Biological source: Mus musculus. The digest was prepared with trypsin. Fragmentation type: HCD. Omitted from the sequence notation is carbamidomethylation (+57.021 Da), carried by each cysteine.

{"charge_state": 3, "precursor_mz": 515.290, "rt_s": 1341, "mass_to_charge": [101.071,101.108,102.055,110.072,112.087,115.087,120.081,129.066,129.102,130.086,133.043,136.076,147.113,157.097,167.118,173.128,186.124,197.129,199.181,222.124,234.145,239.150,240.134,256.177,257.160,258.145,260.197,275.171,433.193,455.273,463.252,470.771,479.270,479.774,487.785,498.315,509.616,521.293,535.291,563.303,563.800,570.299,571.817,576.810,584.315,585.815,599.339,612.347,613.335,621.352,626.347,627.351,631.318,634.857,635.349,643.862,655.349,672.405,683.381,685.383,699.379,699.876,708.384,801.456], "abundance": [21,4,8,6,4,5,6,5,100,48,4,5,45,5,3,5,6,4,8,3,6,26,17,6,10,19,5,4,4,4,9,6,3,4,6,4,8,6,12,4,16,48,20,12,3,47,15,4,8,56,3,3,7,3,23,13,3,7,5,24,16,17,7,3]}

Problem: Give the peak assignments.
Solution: 101.07 = imm. Q | 101.11 = imm. K | 102.06 = imm. E | 112.09 = imm. R-NH3 | 120.08 = b2-NH3++ | 129.10 = y1-H2O+ | 130.09 = y1-NH3+ | 147.11 = y1+ | 239.15 = b2-NH3+ | 256.18 = b2+ | 257.16 = y2-H2O+ | 258.15 = y2-NH3+ | 275.17 = y2+ | 455.27 = b4+ | 470.77 = b8++ | 479.27 = y8-NH3++ | 479.77 = y8-NH3++ 13C | 487.79 = y8++ | 509.62 = parent-NH3+++ | 535.29 = b9++ | 570.30 = b5+ | 571.82 = y10-H2O++ | 576.81 = b10-H2O++ | 585.82 = b10++ | 626.35 = b11-H2O++ | 635.35 = b11++ | 683.38 = b6+ | 699.38 = b12++ | 699.88 = b12++ 13C

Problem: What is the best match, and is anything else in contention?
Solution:
1. VRQADITRETVQK (confidence 0.99)

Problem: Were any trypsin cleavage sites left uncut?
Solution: Missed cleavage count: 2; located after R2 and R8.

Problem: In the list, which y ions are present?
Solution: y1, y2 and y8.